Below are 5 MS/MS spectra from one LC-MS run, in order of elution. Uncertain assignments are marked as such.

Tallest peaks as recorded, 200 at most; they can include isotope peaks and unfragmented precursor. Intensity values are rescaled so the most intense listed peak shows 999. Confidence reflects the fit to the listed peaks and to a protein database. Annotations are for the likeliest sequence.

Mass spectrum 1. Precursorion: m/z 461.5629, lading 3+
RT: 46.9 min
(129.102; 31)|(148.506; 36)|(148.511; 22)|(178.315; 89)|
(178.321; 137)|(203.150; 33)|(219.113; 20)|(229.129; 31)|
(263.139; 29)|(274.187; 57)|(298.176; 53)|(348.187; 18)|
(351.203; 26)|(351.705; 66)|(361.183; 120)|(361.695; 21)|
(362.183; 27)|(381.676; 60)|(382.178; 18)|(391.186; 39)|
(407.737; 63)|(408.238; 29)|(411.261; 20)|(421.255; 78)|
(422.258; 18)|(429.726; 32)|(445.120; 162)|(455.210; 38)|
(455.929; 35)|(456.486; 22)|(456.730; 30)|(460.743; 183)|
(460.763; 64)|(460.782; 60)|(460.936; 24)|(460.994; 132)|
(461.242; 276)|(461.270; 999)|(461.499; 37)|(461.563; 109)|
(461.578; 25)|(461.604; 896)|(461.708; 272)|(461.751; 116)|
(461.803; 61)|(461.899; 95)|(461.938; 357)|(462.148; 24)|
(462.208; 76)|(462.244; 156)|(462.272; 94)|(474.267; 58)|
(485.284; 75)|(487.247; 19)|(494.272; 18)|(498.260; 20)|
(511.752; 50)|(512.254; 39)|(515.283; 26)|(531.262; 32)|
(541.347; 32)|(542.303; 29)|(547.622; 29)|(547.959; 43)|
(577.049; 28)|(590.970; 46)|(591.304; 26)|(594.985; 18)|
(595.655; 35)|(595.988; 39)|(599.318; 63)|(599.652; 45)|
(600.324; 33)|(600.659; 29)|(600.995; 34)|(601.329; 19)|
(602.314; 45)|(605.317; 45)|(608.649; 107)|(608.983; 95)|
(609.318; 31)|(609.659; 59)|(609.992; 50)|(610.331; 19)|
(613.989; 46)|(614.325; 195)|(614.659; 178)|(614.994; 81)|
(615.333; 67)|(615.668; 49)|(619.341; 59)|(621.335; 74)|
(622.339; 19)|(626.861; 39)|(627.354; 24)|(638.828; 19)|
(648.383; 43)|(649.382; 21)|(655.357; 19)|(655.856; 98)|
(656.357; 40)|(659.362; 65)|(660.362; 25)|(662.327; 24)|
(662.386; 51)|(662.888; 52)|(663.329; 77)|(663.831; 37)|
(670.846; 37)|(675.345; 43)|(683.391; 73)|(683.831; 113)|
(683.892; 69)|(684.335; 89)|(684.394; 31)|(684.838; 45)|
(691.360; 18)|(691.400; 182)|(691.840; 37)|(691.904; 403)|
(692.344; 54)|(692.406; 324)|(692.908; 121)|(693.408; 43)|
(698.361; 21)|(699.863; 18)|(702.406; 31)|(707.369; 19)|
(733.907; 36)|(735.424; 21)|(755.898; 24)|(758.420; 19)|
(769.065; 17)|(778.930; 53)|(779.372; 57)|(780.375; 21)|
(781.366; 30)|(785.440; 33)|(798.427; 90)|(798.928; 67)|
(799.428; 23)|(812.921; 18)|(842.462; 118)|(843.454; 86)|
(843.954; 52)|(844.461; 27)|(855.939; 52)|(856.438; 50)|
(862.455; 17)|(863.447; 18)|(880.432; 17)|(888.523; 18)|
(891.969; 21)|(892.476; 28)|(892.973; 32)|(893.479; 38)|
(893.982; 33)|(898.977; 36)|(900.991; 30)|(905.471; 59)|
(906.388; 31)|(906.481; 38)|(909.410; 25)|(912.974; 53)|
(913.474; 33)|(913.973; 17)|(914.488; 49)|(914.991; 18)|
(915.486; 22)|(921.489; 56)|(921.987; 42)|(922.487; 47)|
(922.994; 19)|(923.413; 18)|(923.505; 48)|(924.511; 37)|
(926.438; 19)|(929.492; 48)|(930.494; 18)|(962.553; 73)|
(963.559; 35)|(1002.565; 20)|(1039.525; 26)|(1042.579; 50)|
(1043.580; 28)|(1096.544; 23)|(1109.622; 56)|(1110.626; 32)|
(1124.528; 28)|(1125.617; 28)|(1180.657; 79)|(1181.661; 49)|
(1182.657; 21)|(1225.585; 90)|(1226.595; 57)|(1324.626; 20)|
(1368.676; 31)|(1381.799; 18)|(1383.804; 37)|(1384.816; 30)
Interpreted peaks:
y(3) +GER	361.183
y(4) +I	474.267
y(5) +F	621.335
y(6) +C[Carbamidomethyl]	781.366
y(6)(2+)	391.186
z(5)	605.317
b(6)	602.314
b(7)(2+) +C[Carbamidomethyl]	381.676
b(8) +F	909.410
b(8)(2+)	455.210
b(9)(2+) +I	511.752
c(3) +KDS	348.187
c(6) +TGI	619.341
c(7) +C[Carbamidomethyl]	779.372
c(8) +F	926.438
c(9) +I	1039.525
c(10) +G	1096.544
c(11) +E	1225.585
b(10)-H2O(2+)	531.262
p(3+)	461.563
p(2+)	691.840
y(3) iso1	362.183
b(7)(2+) iso1	382.178
b(9)(2+) iso1	512.254
y(5) iso1	622.339
p(2+) iso1	692.344
c(7) iso1	780.375
c(11) iso1	1226.595
Proposed peptide: KDSTGIC[Carbamidomethyl]FIGER
Assignment confidence: 99%
Lower-ranked matches: n/a

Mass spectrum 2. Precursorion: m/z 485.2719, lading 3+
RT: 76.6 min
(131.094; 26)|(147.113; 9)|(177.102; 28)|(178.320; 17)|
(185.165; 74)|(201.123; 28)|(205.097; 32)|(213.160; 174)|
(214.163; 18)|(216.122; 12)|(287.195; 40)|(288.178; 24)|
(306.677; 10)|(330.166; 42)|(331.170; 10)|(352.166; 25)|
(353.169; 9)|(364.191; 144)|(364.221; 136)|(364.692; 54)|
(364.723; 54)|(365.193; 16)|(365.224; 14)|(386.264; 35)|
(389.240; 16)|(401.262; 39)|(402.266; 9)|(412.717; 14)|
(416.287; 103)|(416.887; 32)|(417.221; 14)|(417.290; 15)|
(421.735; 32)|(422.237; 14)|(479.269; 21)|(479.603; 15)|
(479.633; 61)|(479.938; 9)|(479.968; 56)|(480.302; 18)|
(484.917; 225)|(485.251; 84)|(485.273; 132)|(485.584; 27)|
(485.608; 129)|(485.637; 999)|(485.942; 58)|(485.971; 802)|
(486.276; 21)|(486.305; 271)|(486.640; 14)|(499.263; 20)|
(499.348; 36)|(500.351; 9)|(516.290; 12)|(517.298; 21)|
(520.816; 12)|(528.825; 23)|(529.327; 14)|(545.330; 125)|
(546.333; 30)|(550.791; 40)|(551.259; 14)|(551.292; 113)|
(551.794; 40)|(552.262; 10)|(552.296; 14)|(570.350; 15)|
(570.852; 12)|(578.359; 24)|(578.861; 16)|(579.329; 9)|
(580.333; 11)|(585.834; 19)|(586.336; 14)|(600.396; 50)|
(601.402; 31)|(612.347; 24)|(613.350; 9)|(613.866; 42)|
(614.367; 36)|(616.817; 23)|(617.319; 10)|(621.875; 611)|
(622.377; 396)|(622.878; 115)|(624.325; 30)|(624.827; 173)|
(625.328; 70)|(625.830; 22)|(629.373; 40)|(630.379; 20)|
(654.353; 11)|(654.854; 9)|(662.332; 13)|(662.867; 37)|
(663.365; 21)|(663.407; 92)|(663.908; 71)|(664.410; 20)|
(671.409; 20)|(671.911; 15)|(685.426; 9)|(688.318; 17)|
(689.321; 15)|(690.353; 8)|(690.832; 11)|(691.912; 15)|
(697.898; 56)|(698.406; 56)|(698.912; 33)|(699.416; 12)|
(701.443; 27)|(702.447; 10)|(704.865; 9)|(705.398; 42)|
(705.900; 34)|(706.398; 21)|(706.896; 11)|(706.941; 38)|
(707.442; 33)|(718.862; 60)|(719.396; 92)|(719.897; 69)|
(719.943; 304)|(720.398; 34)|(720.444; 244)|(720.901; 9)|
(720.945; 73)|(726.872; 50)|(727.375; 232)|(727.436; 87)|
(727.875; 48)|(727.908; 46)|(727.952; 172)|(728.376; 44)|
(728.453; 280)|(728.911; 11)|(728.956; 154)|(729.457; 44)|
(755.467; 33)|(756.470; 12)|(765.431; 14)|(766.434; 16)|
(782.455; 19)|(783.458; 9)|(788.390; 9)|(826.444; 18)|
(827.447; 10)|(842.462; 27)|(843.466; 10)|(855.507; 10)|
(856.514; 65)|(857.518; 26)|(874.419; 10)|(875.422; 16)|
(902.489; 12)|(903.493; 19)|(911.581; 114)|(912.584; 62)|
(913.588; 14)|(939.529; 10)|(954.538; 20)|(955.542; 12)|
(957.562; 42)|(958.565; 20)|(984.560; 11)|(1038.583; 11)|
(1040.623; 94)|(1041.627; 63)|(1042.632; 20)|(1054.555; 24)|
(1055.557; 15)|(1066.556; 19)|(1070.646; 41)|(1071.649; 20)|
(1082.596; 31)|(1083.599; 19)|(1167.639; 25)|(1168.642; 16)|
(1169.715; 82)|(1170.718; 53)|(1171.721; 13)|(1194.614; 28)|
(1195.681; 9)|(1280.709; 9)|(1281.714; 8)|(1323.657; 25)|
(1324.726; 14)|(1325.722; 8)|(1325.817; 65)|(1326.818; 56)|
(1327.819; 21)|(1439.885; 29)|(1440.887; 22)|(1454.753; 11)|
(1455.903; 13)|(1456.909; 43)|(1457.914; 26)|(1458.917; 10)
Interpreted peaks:
y(1) +K	147.113
y(3) +LE	389.240
y(4) +Q	517.298
y(5) +L	630.379
y(6) +P	727.436
y(6)(2+)	364.221
y(7) +D	842.462
y(7)(2+)	421.735
y(8) +I	955.542
z(1) +K	131.094
z(7)	826.444
z(8) +I	939.529
z(9) +D	1054.555
z(10) +L	1167.639
b(4)	499.263
b(5) +I	612.347
b(5)(2+)	306.677
b(6)(2+) +D	364.191
b(7)(2+) +P	412.717
b(11)(2+)	654.353
c(2) +NR	288.178
c(3) +L	401.262
c(4) +D	516.290
c(5) +I	629.373
c(8) +DPL	954.538
c(9) +Q	1082.596
c(10) +L	1195.681
c(11) +E	1324.726
c(11)(2+)	662.867
z(7)+H	827.447
z(9)+H	1055.557
z(10)+H	1168.642
p-H2O(3+)	479.269
p(3+)	485.273
b(6)(2+) iso1	364.692
y(6)(2+) iso1	364.723
b(6)(2+) iso2	365.193
y(6)(2+) iso2	365.224
c(3) iso1	402.266
y(7)(2+) iso1	422.237
p-H2O(3+) iso1	479.603
p-H2O(3+) iso2	479.938
p(3+) iso1	485.608
p(3+) iso2	485.942
p(3+) iso3	486.276
b(5) iso1	613.350
b(11)(2+) iso1	654.854
c(11)(2+) iso1	663.365
y(7) iso1	843.466
c(9) iso1	1083.599
c(11) iso1	1325.722
Proposed peptide: NRLDIDPLQLEK
Assignment confidence: 50%
Lower-ranked matches: NRIDIDPLQLEK (50%)

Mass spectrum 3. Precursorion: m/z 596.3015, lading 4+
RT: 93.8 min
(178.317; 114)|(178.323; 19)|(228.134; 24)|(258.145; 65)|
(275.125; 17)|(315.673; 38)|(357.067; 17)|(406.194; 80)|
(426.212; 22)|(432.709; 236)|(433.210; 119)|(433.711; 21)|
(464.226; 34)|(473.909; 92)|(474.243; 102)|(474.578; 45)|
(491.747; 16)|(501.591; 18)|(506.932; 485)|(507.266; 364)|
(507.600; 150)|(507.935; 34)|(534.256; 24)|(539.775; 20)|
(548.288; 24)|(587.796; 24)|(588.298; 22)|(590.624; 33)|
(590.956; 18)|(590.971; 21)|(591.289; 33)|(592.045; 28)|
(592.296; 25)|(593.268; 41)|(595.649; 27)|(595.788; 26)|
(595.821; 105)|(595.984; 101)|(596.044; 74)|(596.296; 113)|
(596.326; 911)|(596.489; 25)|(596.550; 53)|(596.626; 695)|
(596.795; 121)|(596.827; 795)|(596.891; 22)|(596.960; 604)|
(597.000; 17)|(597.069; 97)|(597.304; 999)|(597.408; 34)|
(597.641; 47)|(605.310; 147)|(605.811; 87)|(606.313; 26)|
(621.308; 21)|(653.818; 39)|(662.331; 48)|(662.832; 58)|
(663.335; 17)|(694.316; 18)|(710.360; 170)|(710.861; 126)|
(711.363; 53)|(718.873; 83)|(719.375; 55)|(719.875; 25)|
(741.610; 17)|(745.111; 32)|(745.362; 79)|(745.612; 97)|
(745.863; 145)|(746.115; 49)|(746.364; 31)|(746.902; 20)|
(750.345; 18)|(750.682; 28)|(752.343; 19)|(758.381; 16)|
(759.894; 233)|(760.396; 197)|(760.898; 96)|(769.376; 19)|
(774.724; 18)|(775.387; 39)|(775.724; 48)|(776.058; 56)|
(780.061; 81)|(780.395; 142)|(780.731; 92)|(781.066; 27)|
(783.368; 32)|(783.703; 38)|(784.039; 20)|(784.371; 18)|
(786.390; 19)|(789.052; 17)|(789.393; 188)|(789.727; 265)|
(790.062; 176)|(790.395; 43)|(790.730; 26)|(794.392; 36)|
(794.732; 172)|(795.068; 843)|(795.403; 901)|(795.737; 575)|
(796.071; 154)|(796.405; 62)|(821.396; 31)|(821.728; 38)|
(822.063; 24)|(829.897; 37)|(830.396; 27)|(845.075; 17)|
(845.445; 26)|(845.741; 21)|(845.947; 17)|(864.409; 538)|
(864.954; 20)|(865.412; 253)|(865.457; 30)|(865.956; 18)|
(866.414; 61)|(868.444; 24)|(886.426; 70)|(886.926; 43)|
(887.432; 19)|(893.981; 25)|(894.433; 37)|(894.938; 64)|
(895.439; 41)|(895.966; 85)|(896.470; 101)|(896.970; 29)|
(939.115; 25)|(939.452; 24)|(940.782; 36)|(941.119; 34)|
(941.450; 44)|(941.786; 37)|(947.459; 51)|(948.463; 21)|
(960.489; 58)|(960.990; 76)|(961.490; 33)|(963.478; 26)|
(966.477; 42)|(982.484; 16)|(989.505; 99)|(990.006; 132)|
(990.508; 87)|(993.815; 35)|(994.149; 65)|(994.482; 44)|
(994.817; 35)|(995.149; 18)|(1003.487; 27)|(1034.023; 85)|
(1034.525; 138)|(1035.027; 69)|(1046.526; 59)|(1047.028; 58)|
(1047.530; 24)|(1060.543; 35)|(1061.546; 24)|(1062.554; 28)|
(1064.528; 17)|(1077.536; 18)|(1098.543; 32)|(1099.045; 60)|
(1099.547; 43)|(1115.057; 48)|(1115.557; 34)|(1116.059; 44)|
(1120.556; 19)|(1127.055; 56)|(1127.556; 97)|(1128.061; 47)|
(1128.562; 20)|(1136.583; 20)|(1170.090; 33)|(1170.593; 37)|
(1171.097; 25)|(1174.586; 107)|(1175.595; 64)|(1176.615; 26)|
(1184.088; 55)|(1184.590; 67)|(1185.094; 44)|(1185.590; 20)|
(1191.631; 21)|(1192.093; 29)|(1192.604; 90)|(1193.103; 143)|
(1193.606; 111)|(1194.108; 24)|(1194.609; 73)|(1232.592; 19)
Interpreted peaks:
y(8)	864.409
y(8)(2+)	432.709
y(9) +V	963.478
y(16)(2+)	865.457
z(4)	464.226
z(5) +E	593.268
z(6) +T	694.316
z(9) +VPG	947.459
z(10) +L	1060.543
z(11)(2+) +N	587.796
z(14)(2+) +NLN	758.381
z(18)(2+)	989.505
z(19)(2+) +N	1046.526
z(20)(2+) +H	1115.057
b(2) +HH	275.125
b(6)	752.343
b(7)(2+) +V	426.212
b(9)(2+) +NL	539.775
b(11)(2+) +NN	653.818
b(12)(2+) +L	710.360
b(12)(3+)	473.909
b(13)(2+) +V	759.894
b(13)(3+)	506.932
c(3) +HHN	406.194
c(6) +TYV	769.376
c(7) +V	868.444
c(8) +N	982.484
c(8)(2+)	491.747
c(9)(2+) +L	548.288
c(10)(2+) +N	605.310
c(11)(2+) +N	662.331
c(12)(2+) +L	718.873
c(15)(2+) +VPG	845.445
c(16)(2+) +T	895.966
c(17)(2+) +E	960.489
c(18)(2+) +F	1034.023
c(19)(2+) +E	1098.543
c(20)(2+) +G	1127.055
z(9)+H	948.463
z(10)+H	1061.546
z(11)+H	1175.595
p-NH3(4+)	592.045
p(3+)	794.732
int(NL)	228.134
y(8)(2+) iso1	433.210
y(8)(2+) iso2	433.711
b(12)(3+) iso1	474.243
b(12)(3+) iso2	474.578
b(13)(3+) iso1	507.266
b(13)(3+) iso2	507.600
b(13)(3+) iso3	507.935
z(11)(2+) iso1	588.298
p-NH3(4+) iso1	592.296
c(10)(2+) iso1	605.811
c(10)(2+) iso2	606.313
c(11)(2+) iso1	662.832
c(11)(2+) iso2	663.335
b(12)(2+) iso1	710.861
b(12)(2+) iso2	711.363
c(12)(2+) iso1	719.375
c(12)(2+) iso2	719.875
b(13)(2+) iso1	760.396
b(13)(2+) iso2	760.898
c(15)(2+) iso1	845.947
y(8) iso1	865.412
y(16)(2+) iso1	865.956
y(8) iso2	866.414
c(16)(2+) iso1	896.470
c(16)(2+) iso2	896.970
c(17)(2+) iso1	960.990
c(17)(2+) iso2	961.490
z(18)(2+) iso1	990.006
z(18)(2+) iso2	990.508
c(18)(2+) iso1	1034.525
c(18)(2+) iso2	1035.027
z(19)(2+) iso1	1047.028
z(19)(2+) iso2	1047.530
z(10)+H iso1	1062.554
c(19)(2+) iso1	1099.045
c(19)(2+) iso2	1099.547
z(20)(2+) iso1	1115.557
z(20)(2+) iso2	1116.059
c(20)(2+) iso1	1127.556
c(20)(2+) iso2	1128.061
c(20)(2+) iso3	1128.562
Proposed peptide: HHNTYVVNLNNLVPGTEFEGK
Assignment confidence: 99%
Lower-ranked matches: n/a

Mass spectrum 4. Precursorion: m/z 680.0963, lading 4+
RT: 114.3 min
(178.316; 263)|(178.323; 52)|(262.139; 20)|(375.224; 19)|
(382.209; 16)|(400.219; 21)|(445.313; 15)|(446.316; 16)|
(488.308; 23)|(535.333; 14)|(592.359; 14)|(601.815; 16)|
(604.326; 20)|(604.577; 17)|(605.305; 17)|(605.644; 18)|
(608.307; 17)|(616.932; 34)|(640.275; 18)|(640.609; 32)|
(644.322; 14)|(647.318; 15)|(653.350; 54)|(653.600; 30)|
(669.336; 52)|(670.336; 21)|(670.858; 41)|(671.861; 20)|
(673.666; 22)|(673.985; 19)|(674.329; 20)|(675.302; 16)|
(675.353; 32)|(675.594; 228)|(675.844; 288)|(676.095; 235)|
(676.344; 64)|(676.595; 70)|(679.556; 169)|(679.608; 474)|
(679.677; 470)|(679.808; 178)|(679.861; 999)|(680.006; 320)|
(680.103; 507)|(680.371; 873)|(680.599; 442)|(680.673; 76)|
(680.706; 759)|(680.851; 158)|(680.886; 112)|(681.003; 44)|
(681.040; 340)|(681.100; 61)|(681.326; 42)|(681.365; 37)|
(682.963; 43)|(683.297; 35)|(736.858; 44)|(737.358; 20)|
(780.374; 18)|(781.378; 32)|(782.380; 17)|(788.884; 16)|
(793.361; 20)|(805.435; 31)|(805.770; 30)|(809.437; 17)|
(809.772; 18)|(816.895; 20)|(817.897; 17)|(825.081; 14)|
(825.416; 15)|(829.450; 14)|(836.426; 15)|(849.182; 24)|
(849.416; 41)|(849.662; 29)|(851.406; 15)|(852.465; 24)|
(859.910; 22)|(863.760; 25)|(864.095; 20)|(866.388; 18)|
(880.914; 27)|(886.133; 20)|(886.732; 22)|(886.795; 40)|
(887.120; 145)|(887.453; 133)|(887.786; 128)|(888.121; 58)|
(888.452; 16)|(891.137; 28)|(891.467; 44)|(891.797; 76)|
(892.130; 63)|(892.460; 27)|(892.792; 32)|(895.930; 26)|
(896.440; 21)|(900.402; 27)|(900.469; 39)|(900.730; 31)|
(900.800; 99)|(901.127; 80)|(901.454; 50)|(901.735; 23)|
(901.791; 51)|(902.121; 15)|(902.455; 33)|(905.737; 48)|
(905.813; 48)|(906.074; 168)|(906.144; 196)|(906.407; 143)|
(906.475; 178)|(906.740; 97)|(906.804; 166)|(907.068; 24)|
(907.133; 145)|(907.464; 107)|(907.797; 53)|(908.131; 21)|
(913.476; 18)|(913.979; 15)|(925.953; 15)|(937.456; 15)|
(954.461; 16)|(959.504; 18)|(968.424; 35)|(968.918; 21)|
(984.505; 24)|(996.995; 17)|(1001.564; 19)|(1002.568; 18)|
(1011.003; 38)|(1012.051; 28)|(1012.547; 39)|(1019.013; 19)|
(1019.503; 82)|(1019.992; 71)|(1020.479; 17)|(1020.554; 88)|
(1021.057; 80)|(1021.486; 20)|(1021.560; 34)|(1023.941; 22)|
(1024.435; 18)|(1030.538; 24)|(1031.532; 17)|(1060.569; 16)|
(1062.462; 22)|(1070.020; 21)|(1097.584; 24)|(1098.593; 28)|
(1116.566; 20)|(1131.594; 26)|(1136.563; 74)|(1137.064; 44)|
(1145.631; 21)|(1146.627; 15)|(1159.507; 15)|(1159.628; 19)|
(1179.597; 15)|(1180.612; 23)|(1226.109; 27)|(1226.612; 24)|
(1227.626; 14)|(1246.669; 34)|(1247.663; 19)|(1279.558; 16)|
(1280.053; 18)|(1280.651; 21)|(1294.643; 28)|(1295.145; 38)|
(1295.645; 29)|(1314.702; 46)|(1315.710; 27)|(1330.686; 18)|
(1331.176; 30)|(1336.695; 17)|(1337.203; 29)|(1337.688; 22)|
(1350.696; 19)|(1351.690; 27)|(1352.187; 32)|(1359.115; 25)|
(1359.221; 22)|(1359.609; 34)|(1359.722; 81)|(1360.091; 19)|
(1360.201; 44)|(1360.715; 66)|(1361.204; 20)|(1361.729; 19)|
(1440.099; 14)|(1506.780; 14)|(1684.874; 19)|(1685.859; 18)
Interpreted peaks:
y(15)(2+)	816.895
z(13)(2+)	736.858
z(14)(2+) +S	780.374
z(18)(2+)	937.456
z(23)(2+)	1179.597
z(24)(3+) +D	825.081
c(10)	1001.564
c(12) +TG	1159.628
c(13) +S	1246.669
c(21)(2+)	1070.020
c(24)(2+) +LAQ	1226.109
c(25)(2+) +H	1294.643
p-H2O(4+)	675.594
p-NH3(4+)	675.844
p-NH3(4+) iso1	676.095
p-NH3(4+) iso2	676.344
p-NH3(4+) iso3	676.595
z(13)(2+) iso1	737.358
z(24)(3+) iso1	825.416
c(10) iso1	1002.568
c(24)(2+) iso1	1226.612
c(13) iso1	1247.663
c(25)(2+) iso1	1295.145
c(25)(2+) iso2	1295.645
Proposed peptide: LDDKSIVGVGTGSTANC[Carbamidomethyl]FIDALAQHK
Assignment confidence: 90%
Lower-ranked matches: n/a

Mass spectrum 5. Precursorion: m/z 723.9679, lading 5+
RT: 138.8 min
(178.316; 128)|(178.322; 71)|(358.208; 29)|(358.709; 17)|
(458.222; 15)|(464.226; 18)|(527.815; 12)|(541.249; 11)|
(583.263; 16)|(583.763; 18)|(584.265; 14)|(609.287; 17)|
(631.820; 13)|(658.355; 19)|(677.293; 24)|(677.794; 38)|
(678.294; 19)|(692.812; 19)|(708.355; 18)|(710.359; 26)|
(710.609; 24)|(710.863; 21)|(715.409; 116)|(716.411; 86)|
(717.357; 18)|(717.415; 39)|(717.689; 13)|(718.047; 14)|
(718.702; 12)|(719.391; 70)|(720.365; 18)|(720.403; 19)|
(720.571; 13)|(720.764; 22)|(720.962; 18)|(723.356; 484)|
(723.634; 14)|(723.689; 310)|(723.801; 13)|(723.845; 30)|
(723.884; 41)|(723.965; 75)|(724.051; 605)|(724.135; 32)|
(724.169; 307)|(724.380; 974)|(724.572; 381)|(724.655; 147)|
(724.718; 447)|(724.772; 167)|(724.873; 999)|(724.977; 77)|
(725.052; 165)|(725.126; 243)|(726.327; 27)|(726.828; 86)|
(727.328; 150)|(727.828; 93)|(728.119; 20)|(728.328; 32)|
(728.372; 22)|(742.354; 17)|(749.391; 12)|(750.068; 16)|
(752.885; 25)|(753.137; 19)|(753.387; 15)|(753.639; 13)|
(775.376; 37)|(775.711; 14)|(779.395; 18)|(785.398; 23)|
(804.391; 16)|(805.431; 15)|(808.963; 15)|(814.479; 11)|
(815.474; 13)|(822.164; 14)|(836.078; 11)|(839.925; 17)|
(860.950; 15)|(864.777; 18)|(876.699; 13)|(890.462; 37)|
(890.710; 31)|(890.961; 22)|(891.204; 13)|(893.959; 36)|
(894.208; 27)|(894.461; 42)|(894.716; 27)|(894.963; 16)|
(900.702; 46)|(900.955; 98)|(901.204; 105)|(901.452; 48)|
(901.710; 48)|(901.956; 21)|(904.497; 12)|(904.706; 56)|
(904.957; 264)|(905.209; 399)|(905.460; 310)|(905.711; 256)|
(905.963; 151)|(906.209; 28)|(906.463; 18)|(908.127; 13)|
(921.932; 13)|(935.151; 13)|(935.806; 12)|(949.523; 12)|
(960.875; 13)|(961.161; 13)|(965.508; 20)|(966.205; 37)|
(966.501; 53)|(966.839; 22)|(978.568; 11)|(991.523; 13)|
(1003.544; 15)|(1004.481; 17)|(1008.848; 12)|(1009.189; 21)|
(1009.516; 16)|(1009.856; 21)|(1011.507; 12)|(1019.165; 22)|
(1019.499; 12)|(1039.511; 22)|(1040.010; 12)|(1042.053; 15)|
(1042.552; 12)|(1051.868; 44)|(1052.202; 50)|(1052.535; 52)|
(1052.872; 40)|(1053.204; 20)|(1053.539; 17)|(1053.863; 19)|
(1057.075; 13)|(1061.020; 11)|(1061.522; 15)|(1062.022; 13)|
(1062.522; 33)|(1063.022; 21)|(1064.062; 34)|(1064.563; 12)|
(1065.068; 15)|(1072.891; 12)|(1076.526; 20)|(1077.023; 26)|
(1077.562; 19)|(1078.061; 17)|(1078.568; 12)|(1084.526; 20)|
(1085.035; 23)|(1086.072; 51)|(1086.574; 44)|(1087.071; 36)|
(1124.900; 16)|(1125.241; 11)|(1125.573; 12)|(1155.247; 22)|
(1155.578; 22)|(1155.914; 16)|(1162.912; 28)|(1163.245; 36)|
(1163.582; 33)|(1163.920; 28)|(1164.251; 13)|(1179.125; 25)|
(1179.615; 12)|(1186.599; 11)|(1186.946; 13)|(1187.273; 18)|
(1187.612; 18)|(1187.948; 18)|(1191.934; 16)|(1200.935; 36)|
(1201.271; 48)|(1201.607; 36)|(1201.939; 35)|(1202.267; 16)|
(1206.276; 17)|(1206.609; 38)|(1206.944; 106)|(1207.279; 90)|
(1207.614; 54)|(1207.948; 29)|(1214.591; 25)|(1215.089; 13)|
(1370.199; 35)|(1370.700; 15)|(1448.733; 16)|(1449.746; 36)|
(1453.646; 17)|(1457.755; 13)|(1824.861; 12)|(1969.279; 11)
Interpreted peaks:
y(5)	609.287
y(6) +V	708.355
y(7) +A	779.395
z(4)	464.226
z(18)(2+)	1004.481
z(19)(2+) +L	1061.020
c(9)	978.568
c(15)(2+)	805.431
c(28)(3+)	1008.848
c(29)(3+) +E	1051.868
c(32)(3+) +FAD	1162.912
p-H2O(5+)	720.365
p(5+)	723.965
p(4+)	904.706
p-H2O(5+) iso1	720.571
p(5+) iso1	724.169
c(28)(3+) iso1	1009.189
c(28)(3+) iso2	1009.516
c(28)(3+) iso3	1009.856
c(29)(3+) iso1	1052.202
c(29)(3+) iso2	1052.535
c(29)(3+) iso3	1052.872
z(19)(2+) iso1	1061.522
z(19)(2+) iso2	1062.022
c(32)(3+) iso1	1163.245
c(32)(3+) iso2	1163.582
c(32)(3+) iso3	1163.920
Proposed peptide: HRPVGLGIMGFQDALYLQHIPYGSDAAVEFADK
Assignment confidence: 90%
Lower-ranked matches: n/a

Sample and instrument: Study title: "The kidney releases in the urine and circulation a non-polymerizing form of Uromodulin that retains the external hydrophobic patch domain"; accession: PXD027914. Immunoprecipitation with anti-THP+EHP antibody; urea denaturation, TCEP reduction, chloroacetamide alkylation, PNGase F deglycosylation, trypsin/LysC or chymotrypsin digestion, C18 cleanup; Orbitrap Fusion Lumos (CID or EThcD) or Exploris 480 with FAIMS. Experimental condition: organism: Homo sapiens; method: Orbitrap Fusion Lumos, trypsin digest, EThcD. The sample was digested using trypsin. MS/MS fragmentation: EThcD.